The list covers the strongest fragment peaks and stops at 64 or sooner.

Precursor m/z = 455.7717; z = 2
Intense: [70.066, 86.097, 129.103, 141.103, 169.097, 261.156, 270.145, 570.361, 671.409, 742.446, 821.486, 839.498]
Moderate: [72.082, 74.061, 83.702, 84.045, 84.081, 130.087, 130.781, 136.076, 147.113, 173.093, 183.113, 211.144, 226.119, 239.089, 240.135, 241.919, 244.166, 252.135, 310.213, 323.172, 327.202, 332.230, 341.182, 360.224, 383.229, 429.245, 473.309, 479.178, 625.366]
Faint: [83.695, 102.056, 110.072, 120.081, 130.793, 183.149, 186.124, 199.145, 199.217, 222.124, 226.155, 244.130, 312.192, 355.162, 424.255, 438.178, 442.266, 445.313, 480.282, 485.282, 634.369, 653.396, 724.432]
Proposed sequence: APATPLVNK
Certainty: 0.99
Other possibilities: none close
Calculated monoisotopic mass: 909.5284 Da; Explained intensity: 83%; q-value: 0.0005; Source protein: Cordon-bleu protein-like 1 (COBLL1, Q53SF7); Protein's organism: Homo sapiens; Measured neutral mass: 909.529 Da
Identified fragments: 70.066 Imm-P, 72.082 Imm-V, 74.061 Imm-T, 84.081 Imm-K-NH3, 86.097 Imm-L/I, 129.103 y_1-H2O, 130.087 y_1-NH3, 141.103 a_2, 147.113 y_1, 169.097 b_2, 173.093 internal-AT, 183.149 internal-PL-CO, 211.144 internal-PL, 222.124 b_3-H2O, 240.135 b_3, 244.130 y_2-NH3, 252.135 internal-PAT-H2O, 261.156 y_2, 270.145 internal-PAT, 310.213 internal-PLV, 312.192 internal-TPL, 323.172 b_4-H2O, 327.202 y_6-H2O(2+), 341.182 b_4, 360.224 y_3, 383.229 internal-ATPL, 424.255 internal-PLVN, 473.309 y_4, 480.282 internal-PATPL, 570.361 y_5, 653.396 y_6-H2O, 671.409 y_6, 724.432 y_7-H2O, 742.446 y_7, 821.486 y_8-H2O, 839.498 y_8

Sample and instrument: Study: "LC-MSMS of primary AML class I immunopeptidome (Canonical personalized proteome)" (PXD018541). The analysed material came from Homo sapiens. Sample conditions: material: leukemic blasts; clinical group: acute myeloid leukemia; extract: MHC class I peptides. Measurement was carried out with no protease digestion. Which instrument? Q Exactive HF.